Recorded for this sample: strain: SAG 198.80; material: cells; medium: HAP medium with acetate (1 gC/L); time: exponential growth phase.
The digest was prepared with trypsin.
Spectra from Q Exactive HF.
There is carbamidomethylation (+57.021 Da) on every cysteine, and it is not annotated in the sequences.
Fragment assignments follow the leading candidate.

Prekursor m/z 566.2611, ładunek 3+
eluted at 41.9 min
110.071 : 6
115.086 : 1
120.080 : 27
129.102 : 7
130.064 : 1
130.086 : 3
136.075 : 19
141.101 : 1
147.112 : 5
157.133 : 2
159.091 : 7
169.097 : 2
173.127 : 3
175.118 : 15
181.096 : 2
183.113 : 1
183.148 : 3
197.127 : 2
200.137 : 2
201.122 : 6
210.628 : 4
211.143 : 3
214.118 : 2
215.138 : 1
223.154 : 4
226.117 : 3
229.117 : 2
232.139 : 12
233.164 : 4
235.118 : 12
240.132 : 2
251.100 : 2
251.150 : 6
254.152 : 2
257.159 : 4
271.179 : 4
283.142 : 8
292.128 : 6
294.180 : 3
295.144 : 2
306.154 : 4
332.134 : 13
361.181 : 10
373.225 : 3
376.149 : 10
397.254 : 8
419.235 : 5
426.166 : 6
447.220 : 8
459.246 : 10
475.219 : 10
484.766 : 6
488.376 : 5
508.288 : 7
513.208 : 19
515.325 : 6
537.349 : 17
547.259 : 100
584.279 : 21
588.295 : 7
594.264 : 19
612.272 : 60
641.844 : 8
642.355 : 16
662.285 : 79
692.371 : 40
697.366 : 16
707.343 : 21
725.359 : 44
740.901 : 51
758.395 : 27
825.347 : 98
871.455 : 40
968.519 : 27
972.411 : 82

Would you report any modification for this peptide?
No reportable modification.

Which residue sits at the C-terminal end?
The residue is arginine (R).

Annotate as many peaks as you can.
y1 +R 175.118; y2 +G 232.139; y3 +E 361.181; y3++ 181.096; y4 +W 547.259; y5 +D 662.285; y6 +Y 825.347; y7 +F 972.411; b2 +HP 235.118; b4 +DY 513.208; b5 +V 612.272; b6 +I 725.359; y9-NH3++ 584.279; b3-H2O 332.134; b5-H2O 594.264; b6-H2O 707.343; a6 697.366; internal-PDY 376.149; internal-FYD 426.166; internal-PDYV 475.219; internal-PDYVI 588.295; imm H 110.071; imm F 120.080; imm Y 136.075; imm W 159.091

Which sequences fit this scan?
1. HPDYVIFYDWEGR, almost certain, 99%

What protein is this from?
Beta'-coat protein (PPAR00522_LOCUS19012, A0A7S0VFA5, Polytomella parva), residues 444 to 456.

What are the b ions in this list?
b2, b4, b5 and b6.

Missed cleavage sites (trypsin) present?
No missed cleavages.

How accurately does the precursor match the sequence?
Theoretical m/z = 566.2633, thus error = -3.9 ppm.